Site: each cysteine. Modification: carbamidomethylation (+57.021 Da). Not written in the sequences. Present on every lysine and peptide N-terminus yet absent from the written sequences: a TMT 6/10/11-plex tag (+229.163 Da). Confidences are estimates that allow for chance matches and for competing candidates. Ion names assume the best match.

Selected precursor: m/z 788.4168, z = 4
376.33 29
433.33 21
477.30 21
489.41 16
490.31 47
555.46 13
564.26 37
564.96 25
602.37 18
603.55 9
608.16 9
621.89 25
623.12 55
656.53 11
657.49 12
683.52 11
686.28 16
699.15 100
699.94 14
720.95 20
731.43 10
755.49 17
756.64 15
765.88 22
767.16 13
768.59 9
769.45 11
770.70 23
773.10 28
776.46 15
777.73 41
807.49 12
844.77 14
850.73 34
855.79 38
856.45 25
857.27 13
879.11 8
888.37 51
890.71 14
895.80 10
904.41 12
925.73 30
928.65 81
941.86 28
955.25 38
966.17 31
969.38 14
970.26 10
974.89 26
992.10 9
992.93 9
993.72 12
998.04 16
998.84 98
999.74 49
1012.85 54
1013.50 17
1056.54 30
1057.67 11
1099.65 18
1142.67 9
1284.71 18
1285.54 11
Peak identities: 376.33 (y1 +K), 489.41 (y2 +L), 602.37 (y3 +L), 621.89 (y8²⁺), 807.49 (y11²⁺ +LEE), 855.79 (y12²⁺ +P), 623.12 (y13³⁺ +R), 699.15 (y15³⁺ +LD), 656.53 (b4), 755.49 (b5 +V), 1056.54 (b7 +WD), 1284.71 (b9 +LD), 720.95 (b10²⁺ +R), 769.45 (b11²⁺ +P), 890.71 (b13²⁺ +LE), 955.25 (b14²⁺ +E), 1012.85 (b15²⁺ +D), 603.55 (y3 isotope), 1057.67 (b7 isotope), 1285.54 (b9 isotope)
Call: VNNVVWDLDRPLEEDCTLELLK and a sodium ion in place of a proton (+21.982 Da), position not fixed by the fragments (probable, 90%)
Taxon: Homo sapiens

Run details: The sample derives from Homo sapiens. Protease used: trypsin. Instrument: Orbitrap Fusion Lumos, CID. MS2 resolution: low (0.5 m/z tolerance).